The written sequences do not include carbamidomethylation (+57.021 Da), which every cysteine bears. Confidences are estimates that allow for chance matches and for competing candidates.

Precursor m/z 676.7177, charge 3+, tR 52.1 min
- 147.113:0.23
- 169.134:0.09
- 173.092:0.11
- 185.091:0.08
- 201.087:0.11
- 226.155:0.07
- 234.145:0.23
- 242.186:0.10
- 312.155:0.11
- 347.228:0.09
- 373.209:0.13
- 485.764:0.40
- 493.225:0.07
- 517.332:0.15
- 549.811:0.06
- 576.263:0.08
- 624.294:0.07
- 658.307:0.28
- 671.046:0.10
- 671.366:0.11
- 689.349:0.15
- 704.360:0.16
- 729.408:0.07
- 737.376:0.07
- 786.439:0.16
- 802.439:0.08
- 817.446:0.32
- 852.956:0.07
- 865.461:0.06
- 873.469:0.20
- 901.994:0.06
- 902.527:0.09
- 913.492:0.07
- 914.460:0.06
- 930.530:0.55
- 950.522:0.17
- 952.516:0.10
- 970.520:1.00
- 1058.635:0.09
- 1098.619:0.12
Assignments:
147.113 → y1+
234.145 → y2+
347.228 → y3+
517.332 → y5+
729.408 → y7+
786.439 → y8+
873.469 → y9+
970.520 → y10+
485.764 → y10++
1098.619 → y11+
549.811 → y11++
901.994 → y17++
950.522 → y18++
226.155 → b2+
704.360 → b6+
817.446 → b7+
930.530 → b8+
1058.635 → b9+
952.516 → y10-H2O+
913.492 → b8-NH3+
671.046 → parent-NH3+++
185.091 → int(PS)
242.186 → int(LK)
312.155 → int(PVD)
493.225 → int(DTYL)
576.263 → int(PVDTY)
689.349 → int(PVDTYL)
Ranked matches:
* KPVDTYLLKPSGPDGLLSK, probability 0.99
Mods: none; Formula: C93H154N22O28; Monoisotopic mass: 2027.1303 Da; Mass error: +0.5 ppm; Intensity explained: 79%; Bond coverage: 13 of 18; Species: Mus musculus; Measured neutral mass: 2027.131 Da

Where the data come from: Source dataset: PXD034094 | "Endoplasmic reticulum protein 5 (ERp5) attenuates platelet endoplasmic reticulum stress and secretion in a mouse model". Sample organism: Mus musculus. The sample: genotype: wild type; material: platelet releasate; treatment: thrombin 0.5 U/ml; time: 5 min; sex: male. Proteolysis: trypsin. The spectra come from Q Exactive HF, and fragmentation was by HCD.